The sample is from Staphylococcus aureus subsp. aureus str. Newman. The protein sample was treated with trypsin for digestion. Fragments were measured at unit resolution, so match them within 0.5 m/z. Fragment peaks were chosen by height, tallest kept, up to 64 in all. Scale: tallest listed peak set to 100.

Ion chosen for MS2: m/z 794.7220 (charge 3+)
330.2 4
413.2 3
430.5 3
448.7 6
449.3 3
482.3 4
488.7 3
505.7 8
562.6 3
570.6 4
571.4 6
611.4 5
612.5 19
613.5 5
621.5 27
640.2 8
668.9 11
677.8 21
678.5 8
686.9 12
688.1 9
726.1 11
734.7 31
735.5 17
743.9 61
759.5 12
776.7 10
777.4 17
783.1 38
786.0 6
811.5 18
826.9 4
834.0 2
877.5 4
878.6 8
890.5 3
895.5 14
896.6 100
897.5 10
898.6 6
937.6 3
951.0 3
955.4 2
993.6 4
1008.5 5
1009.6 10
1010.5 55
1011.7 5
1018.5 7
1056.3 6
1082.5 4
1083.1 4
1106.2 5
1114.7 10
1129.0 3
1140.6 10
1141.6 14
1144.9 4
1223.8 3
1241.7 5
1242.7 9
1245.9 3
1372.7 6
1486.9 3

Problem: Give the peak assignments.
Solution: 482.3 y4 | 611.4 y5 +E | 896.6 y8 +PST | 1010.5 y9 +N | 1141.6 y10 +M | 1242.7 y11 +T | 1018.5 y19^2 | 1082.5 y21^2 +GA | 811.5 b8 | 955.4 b10 +SG | 1140.6 b12 +GQ | 1241.7 b13 +T | 621.5 b13^2 | 1372.7 b14 +M | 686.9 b14^2 | 743.9 b15^2 +N | 951.0 b19^2 | 1008.5 b20^2 +D | 1114.7 b22^2 +IV | 878.6 y8-H2O | 993.6 y9-NH3 | 777.4 y15-H2O^2 | 834.0 y16-H2O^2 | 890.5 y17-H2O^2 | 1009.6 y19-H2O^2 | 937.6 b10-H2O | 612.5 b13-H2O^2 | 826.9 b17-H2O^2 | 877.5 b18-H2O^2 | 897.5 y8 M+1

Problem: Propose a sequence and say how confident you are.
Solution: SMGATHIISGGQTMNPSTEDIVK(+8)
Match confidence: high

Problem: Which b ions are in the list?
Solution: b8, b10, b12, b13, b14, b15, b19, b20 and b22.

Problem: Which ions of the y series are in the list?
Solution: y4, y5, y8, y9, y10, y11, y19 and y21.